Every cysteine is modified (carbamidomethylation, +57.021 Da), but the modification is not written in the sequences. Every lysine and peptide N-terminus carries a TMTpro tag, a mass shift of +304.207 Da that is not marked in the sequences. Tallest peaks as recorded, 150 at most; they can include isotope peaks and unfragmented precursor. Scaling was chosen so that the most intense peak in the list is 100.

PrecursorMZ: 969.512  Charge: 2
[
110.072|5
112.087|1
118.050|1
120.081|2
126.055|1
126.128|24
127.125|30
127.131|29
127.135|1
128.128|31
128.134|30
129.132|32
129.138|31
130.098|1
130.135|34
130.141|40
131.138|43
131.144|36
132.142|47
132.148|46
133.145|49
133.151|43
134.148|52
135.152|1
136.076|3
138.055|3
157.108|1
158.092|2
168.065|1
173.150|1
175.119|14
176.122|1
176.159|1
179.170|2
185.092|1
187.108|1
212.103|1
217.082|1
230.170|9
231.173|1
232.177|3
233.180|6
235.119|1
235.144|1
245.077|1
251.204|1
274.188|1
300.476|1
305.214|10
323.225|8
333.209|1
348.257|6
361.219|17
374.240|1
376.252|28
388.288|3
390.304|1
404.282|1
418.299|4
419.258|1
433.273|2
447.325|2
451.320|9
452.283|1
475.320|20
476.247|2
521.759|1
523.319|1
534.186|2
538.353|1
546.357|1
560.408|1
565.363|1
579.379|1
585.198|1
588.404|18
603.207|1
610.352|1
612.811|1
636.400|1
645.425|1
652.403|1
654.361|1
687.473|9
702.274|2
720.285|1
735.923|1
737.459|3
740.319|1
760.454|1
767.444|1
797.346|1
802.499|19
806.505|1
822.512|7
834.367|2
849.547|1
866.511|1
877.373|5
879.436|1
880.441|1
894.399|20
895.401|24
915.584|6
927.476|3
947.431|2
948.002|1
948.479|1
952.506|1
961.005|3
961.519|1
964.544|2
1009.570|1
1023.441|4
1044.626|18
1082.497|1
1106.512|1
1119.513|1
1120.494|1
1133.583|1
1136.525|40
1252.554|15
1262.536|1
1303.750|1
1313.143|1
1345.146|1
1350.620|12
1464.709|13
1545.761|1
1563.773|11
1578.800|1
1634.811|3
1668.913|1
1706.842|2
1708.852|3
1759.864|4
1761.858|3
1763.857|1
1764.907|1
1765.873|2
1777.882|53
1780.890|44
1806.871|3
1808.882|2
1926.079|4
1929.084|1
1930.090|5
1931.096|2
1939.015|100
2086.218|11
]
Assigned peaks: 175.119 = y(1) +R, 274.188 = y(2) +V, 361.219 = y(3) +S, 476.247 = y(4) +D, 740.319 = y(6) +TM(diox), 797.346 = y(7) +G, 894.399 = y(8) +P, 1023.441 = y(9) +E, 1136.525 = y(10) +L, 1350.620 = y(12) +VD, 376.252 = b(1) +A, 475.320 = b(2) +V, 588.404 = b(3) +L, 687.473 = b(4) +V, 802.499 = b(5) +D, 915.584 = b(6) +L, 1044.626 = b(7) +E, 157.108 = y(1)-H2O, 158.092 = y(1)-NH3, 877.373 = y(8)-NH3, 348.257 = a(1), 447.325 = a(2), 560.408 = a(3), 961.005 = precursor-NH3 2+, 534.186 = internal-PGTM(diox)D, 112.087 = Imm-R-NH3, 305.214 = whole tag, 126.128 = reporter ion, 127.125 = reporter ion, 127.131 = reporter ion, 127.135 = reporter ion, 128.128 = reporter ion, 128.134 = reporter ion, 129.132 = reporter ion, 129.138 = reporter ion, 130.135 = reporter ion, 130.141 = reporter ion, 131.138 = reporter ion, 131.144 = reporter ion, 132.142 = reporter ion, 132.148 = reporter ion, 133.145 = reporter ion, 133.151 = reporter ion, 134.148 = reporter ion, 135.152 = reporter ion, 176.122 = y(1) isotope
Rank 1: AVLVDLEPGTM(diox)DSVR
Conf.: 85%
Formula: C76[13C]7H141N19[15N]2O29S
Monoisotopic mass: 1937.0100 Da
Explained intensity: 66%
Cleavages seen: 13 of 14
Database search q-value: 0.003
Residues whose order the peaks leave open: T10-M11

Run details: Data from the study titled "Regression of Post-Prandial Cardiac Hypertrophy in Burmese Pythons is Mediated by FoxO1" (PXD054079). Material from Python bivittatus was analysed. The peptides come from proteins digested with trypsin. Spectrometer: Q Exactive HF-X. Note that fragments of known charge are reported as if singly charged.